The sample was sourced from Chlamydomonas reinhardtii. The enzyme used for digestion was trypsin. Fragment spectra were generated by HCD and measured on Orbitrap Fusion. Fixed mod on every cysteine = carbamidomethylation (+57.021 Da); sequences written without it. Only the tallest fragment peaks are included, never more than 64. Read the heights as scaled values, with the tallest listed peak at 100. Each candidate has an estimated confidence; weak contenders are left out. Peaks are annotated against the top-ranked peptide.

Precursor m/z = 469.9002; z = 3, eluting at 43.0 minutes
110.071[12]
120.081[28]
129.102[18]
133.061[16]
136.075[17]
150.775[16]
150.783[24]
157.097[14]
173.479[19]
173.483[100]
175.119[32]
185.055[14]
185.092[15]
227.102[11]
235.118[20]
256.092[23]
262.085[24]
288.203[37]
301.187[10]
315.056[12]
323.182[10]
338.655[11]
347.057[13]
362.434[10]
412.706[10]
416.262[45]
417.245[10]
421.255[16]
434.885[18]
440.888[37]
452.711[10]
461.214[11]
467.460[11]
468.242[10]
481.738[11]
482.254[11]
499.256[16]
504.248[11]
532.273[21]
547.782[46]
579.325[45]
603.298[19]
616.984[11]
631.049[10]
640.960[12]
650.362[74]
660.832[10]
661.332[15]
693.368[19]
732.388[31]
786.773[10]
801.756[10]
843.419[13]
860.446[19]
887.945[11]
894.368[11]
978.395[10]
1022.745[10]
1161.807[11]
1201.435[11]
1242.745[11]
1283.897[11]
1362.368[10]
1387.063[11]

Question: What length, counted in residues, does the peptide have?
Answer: Number of residues: 12.

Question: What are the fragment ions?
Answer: {"175.119": "y1", "288.203": "y2", "417.245": "y3", "532.273": "y4", "323.182": "y5^2", "732.388": "y6", "860.446": "y7", "499.256": "y8^2", "547.782": "y9^2", "660.832": "y11^2", "440.888": "y11^3", "185.092": "b2", "338.655": "b6^2", "843.419": "y7-17", "603.298": "y10-18^2", "157.097": "a2", "461.214": "int(PEPH)", "110.071": "imm. H", "661.332": "y11^2 M+1"}

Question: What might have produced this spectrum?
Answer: {"SPEPHQSLDEIR": "secure"}